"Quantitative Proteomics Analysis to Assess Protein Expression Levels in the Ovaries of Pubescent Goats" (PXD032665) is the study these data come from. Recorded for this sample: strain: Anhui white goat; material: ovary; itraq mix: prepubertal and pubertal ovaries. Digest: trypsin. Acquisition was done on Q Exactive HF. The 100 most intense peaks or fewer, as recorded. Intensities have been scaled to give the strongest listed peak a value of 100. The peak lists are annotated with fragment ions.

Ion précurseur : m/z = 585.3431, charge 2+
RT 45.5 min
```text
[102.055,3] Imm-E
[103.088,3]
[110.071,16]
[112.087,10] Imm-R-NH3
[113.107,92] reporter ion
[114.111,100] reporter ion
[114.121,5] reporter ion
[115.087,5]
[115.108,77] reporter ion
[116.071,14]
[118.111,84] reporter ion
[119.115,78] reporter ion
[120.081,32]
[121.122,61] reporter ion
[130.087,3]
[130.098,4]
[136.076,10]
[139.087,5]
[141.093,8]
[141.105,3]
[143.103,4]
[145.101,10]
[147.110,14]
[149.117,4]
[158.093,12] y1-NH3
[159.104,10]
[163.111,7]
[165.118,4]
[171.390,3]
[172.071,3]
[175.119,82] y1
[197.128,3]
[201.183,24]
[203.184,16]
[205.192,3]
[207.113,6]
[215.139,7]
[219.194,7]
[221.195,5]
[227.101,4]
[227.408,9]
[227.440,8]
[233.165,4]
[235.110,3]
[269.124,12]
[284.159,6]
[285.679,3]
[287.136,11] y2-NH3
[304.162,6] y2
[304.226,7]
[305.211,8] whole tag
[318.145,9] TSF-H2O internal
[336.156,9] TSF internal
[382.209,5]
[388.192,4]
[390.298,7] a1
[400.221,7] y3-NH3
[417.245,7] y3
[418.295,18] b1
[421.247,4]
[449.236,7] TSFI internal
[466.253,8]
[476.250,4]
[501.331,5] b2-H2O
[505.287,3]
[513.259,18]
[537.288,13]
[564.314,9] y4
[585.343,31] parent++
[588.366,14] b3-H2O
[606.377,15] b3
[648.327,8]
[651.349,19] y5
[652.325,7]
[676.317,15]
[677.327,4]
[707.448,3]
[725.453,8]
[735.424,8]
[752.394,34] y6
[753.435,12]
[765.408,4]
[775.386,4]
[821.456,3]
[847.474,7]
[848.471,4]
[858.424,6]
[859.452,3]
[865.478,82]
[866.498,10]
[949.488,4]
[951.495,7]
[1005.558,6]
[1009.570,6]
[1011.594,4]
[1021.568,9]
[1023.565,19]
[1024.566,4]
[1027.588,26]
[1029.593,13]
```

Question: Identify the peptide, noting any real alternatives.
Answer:
1. [+304.2054]-LTSFIER (confident, 99%)

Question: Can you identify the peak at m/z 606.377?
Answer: m/z 606.377 is identified as b3, representing the first 3 residues (LTS), charge 1+.

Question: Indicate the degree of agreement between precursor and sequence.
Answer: The theoretical value, m/z 585.3452, yields a relative error of -3.6 ppm.